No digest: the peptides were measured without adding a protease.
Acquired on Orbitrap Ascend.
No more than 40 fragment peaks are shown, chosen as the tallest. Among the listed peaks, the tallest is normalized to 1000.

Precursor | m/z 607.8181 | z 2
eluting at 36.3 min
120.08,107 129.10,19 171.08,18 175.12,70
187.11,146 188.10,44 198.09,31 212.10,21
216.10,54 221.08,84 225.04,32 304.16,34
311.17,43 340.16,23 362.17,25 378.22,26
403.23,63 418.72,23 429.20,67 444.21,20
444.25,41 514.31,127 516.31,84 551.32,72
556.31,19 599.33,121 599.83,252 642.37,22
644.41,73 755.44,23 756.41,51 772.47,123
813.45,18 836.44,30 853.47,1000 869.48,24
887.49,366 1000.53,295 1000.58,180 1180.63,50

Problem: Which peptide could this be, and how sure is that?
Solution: DVFPNQPGGKR
Reliability: 0.99

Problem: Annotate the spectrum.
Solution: 120.08 F immonium, 175.12 y1+, 187.11 a2+, 212.10 internal-PN, 340.16 internal-PNQ, 362.17 b3+, 418.72 y8-NH3++, 514.31 y5+, 642.37 y6+, 756.41 y7+, 836.44 y8-NH3+, 853.47 y8+, 1000.53 y9+
Further peaks fit a co-eluting peptide: NTIDQKIVER [z=2] - 216.10 b2+, 304.16 y2+, 403.23 y3+, 444.21 b4+, 516.31 y4+, 644.41 y5+, 772.47 y6+, 813.45 b7+, 887.49 y7+, 1000.58 y8+